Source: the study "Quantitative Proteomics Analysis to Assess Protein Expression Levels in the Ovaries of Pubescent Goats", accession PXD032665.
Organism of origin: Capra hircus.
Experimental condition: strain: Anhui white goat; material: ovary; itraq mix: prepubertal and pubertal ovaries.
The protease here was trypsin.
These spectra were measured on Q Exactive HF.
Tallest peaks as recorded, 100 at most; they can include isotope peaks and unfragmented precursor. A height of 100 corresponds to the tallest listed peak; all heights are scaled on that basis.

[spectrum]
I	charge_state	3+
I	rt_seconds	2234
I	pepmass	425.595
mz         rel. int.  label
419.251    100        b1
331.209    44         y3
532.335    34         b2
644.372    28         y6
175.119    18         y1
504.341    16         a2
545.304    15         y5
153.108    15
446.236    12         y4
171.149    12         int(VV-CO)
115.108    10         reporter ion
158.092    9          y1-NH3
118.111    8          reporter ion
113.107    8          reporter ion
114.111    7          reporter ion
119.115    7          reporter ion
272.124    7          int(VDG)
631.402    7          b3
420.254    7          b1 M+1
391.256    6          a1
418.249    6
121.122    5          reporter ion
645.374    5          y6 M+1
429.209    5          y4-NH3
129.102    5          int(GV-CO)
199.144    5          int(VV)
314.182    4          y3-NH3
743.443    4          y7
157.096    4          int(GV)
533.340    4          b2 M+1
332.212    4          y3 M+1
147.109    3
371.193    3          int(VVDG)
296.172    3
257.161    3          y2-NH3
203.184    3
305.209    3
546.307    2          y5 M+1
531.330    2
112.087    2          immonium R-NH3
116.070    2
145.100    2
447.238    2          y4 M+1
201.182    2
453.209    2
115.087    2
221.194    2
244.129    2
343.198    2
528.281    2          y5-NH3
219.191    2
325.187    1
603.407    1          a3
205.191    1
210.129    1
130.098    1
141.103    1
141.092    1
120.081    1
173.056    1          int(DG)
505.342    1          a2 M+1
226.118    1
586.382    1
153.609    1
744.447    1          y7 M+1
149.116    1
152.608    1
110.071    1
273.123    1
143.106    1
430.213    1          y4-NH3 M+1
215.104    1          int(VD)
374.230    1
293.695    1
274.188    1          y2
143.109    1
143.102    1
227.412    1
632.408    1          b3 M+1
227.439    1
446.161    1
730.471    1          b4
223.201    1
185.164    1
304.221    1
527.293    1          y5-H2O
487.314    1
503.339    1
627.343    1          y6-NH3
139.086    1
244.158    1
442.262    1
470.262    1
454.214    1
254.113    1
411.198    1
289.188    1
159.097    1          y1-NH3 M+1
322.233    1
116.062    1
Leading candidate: (+304.21)-NIVVVDGVR [very strong]
Mods: an iTRAQ 8-plex tag on the N-terminus
Formula: C49[13C]7H99N16[15N]O16
Explained intensity: 83%
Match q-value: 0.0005
Precursor neutral mass: 1273.763 Da